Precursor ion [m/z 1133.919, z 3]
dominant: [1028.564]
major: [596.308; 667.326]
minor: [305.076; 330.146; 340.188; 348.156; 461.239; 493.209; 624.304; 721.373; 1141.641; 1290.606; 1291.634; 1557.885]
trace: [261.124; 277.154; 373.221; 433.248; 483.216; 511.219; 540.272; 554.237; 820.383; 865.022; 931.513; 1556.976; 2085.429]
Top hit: YPSYIPPQC(cam)AIPLEAEQTSILPPLPNHPTR
Match probability: 0.90
Elemental formula: C155H239N39O45S | Intensity explained: 87% | Source protein: PRO22 (pro22, A0A8S8ZZ05) | Residues: 421-450 | Organism: Sordaria macrospora
Fragment annotation: 261.124 (b2); 277.154 (internal-YI); 330.146 (b3-18); 340.188 (internal-PLE); 348.156 (b3); 373.221 (y3); 461.239 (internal-PSYI); 493.209 (b4-18); 511.219 (b4); 554.237 (internal-PPQC(cam)A); 596.308 (a5); 624.304 (b5); 667.326 (internal-PPQC(cam)AI); 721.373 (y6); 931.513 (y8); 1028.564 (y9); 1141.641 (y10); 1290.606 (b11)

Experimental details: The material is from Sordaria macrospora. The sample: material: mycelium, biotin affinity-enriched proteins; medium: Biomalt maize medium. The protease used was trypsin. Spectra from Q Exactive HF. Fragment peaks have been charge-reduced to 1+ wherever their charge could be determined.